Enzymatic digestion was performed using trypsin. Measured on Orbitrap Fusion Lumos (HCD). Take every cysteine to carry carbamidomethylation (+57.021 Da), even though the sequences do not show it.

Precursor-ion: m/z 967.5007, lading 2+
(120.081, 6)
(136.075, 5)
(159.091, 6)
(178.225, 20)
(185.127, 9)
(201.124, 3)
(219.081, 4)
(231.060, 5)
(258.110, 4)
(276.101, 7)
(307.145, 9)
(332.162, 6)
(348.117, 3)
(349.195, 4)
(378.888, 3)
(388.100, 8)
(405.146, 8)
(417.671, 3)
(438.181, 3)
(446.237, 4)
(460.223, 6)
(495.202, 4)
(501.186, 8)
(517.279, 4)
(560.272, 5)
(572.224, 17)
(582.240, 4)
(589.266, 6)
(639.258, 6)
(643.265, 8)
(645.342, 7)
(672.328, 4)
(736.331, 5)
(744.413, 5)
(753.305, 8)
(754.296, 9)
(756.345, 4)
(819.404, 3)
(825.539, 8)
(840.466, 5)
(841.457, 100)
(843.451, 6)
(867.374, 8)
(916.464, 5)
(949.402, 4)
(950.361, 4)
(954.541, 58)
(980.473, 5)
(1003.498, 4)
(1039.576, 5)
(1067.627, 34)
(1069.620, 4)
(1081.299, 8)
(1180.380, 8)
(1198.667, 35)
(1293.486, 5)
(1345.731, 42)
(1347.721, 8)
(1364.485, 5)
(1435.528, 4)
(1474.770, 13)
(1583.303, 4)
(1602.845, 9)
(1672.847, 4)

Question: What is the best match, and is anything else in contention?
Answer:
  LAM(ox)QEFMILPVGAANFR(+10)	confident, 99%

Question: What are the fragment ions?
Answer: 120.081: F immonium, 185.127: b2, 219.081: int. AM(ox), 258.110: int. QE, 276.101: int. M(ox)Q, 332.162: b3, 405.146: int. M(ox)QE, 446.237: y3, 460.223: b4, 517.279: y4, 589.266: b5, 645.342: y6, 736.331: b6, 744.413: y7, 841.457: y8, 867.374: b7, 916.464: b8-64, 954.541: y9, 980.473: b8, 1067.627: y10, 1198.667: y11, 1345.731: y12, 1474.770: y13, 1602.845: y14

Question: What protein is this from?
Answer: Alpha-enolase (ENO1, P06733), residues 163 to 179.

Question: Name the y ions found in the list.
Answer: y3, y4, y6, y7, y8, y9, y10, y11, y12, y13 and y14.

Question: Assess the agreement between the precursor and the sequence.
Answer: Theoretical m/z 967.4987; mass error +2.0 ppm.

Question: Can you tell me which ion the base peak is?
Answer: For m/z 841.457, the assignment is y8: the last 8 residues (PVGAANFR), charge 1+.